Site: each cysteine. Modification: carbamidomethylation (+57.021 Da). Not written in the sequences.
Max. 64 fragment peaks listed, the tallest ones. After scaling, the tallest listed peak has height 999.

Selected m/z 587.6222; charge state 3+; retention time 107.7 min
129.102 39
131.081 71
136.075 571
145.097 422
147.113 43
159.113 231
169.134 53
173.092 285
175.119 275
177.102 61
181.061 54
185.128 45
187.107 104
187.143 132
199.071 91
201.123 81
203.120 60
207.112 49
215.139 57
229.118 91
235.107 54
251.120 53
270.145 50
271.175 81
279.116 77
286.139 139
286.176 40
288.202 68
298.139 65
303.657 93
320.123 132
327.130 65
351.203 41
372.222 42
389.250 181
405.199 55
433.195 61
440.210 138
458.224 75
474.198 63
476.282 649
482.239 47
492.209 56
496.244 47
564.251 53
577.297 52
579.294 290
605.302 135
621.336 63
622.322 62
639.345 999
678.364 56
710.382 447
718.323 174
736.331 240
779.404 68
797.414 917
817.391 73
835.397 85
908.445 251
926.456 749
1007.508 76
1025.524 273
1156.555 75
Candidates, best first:
  TALGDFMVESAYSTLR (0.99)
Molecular formula: C77H121N19O26S | Explained intensity: 80% | Backbone bonds with an ion: 13 of 15 | From protein: GTPase Era (era, P37214) | Organism: Streptococcus mutans
Peak annotations: y5 639.345 | y7 797.414 | y8 926.456 | y4 476.282 | immonium Y 136.075 | y6 710.382 | a2 145.097 | b2 173.092 | y1 175.119 | y9 1025.524 | y8-H2O 908.445 | b7 736.331 | y3 389.250 | b7-H2O 718.323 | LGD internal 286.139 | b5-H2O 440.210 | TL-CO internal 187.143 | GDF internal 320.123 | VE internal 229.118 | b8 835.397 | y2-NH3 271.175 | VE-CO internal 201.123 | FM internal 279.116 | y9-H2O 1007.508 | y10 1156.555 | b5 458.224 | b8-H2O 817.391 | y2 288.202 | y7-H2O 779.404 | y5-H2O 621.336 | y5-NH3 622.322 | TL internal 215.139 | AY internal 235.107 | FM-CO internal 251.120 | AY-CO internal 207.112 | AL internal 185.128 | y3-NH3 372.222 | b3 286.176

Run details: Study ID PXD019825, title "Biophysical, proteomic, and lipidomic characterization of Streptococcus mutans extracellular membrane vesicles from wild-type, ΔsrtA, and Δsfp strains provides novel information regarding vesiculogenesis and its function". Sample source (organism): Streptococcus mutans serotype C. Experimental condition: material: cytoplasmic membrane; medium: Terleckyj defined medium; genotype: wild type. The peptides come from proteins digested with trypsin. The spectra were recorded on Q Exactive HF.